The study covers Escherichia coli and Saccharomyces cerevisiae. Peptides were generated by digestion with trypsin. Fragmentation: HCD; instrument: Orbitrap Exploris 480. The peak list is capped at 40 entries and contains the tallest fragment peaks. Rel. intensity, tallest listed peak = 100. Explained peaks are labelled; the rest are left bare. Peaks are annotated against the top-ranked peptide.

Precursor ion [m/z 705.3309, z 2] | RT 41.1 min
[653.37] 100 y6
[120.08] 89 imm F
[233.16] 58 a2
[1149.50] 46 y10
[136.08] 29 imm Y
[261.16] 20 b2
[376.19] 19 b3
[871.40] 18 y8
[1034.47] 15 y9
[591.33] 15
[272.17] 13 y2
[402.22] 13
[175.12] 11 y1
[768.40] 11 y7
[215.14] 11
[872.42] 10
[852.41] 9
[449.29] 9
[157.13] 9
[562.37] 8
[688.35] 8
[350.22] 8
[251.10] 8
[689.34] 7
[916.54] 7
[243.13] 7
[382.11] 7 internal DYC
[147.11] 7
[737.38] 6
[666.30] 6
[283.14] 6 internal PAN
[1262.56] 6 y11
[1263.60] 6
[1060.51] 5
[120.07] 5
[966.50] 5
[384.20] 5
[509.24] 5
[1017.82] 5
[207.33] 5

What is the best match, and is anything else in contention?
FLDYCDPANVPR
Posterior probability: 99%
Other contenders: nothing close